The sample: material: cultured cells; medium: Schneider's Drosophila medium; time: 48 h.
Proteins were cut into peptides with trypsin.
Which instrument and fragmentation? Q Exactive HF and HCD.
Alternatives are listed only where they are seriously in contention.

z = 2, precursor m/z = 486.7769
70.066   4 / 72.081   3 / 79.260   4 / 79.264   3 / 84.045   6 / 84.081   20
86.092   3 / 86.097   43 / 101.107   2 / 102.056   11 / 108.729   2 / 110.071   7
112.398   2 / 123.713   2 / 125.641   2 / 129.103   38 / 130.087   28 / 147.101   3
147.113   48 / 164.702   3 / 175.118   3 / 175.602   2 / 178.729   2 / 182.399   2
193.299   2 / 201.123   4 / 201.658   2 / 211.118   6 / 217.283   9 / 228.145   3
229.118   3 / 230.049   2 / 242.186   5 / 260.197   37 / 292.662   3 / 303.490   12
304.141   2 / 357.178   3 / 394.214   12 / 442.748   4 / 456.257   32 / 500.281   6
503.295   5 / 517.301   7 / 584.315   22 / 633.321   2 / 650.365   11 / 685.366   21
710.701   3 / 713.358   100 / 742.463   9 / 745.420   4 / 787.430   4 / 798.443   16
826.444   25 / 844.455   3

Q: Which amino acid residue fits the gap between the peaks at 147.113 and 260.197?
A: Gap: 113.084 | Match: leucine or isoleucine (L/I) | Residue mass: 113.084

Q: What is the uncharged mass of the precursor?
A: With 1.00728 as the proton mass, (m/z − 1.00728) × 2 = 971.539 Da.

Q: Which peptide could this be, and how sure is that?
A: ARLDQELK [confident, 98%]

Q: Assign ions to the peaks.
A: y1 (147.113) | y2 (260.197) | y4 (517.301) | y6 (745.420) | b2 (228.145) | b4 (456.257) | b5 (584.315) | b5^2 (292.662) | b6 (713.358) | b6^2 (357.178) | b7 (826.444) | y1-18 (129.103) | y1-17 (130.087) | y2-18 (242.186) | y7-17^2 (442.748) | b2-17 (211.118) | a6 (685.366) | a7 (798.443) | int(LD-28) (201.123) | int(LD) (229.118) | Imm-E-18 (84.045) | Imm-K-17 (84.081) | Imm-L/I (86.097) | Imm-K (101.107) | Imm-E (102.056)

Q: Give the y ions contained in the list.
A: y1, y2, y4 and y6.

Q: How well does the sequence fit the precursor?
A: The calculated m/z is 486.7773, so the error is -0.8 ppm.

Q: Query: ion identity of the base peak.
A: Ion b6 is the peak at m/z 713.358: the first 6 residues (ARLDQE), charge 1+.

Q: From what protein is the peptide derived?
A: Small ribosomal subunit protein uS4 (RpS9, P55935), residues 24 to 31.